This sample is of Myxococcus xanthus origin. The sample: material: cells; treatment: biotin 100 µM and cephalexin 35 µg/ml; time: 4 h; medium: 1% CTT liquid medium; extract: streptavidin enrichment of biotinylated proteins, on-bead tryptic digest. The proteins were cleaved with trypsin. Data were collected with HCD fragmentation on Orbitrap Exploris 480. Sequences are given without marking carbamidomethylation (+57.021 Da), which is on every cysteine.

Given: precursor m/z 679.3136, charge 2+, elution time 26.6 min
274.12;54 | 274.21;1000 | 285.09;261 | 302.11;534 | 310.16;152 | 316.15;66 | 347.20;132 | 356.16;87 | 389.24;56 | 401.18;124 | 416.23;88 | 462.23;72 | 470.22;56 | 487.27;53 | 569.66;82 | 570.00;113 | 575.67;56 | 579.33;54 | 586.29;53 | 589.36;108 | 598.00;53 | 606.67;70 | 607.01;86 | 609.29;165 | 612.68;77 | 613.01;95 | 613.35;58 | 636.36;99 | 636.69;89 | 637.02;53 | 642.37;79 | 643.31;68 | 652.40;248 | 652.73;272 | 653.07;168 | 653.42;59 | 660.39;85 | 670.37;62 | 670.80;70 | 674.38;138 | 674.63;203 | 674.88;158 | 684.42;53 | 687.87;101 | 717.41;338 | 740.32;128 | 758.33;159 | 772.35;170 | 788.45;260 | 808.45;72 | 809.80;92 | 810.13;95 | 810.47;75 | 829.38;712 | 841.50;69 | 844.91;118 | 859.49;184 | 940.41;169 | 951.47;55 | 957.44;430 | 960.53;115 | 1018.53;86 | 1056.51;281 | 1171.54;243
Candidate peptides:
#1 WDVQGYFDATR (99%)
Molecular formula: C62H84N16O19 | Theoretical neutral mass: 1356.6099 Da | Precursor error: +2.0 ppm | Share of listed intensity explained: 31% | Backbone bonds with an ion: 7 of 10 | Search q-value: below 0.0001 | Protein: Polyketide synthase (BHS09_22410, A0AAE6G2H8) | Organism: Myxococcus xanthus | Residues the ladder does not order: G5-Y6, A9-R11
Peaks accounted for: a2 at 274.12 | b2 at 302.11 | y3 at 347.20 | b3 at 401.18 | y4 at 462.23 | y8-H2O²⁺ at 470.22 | y5 at 609.29 | p-NH3²⁺ at 670.80 | y7 at 829.38 | y8-NH3 at 940.41 | y8 at 957.44 | y9 at 1056.51 | y10 at 1171.54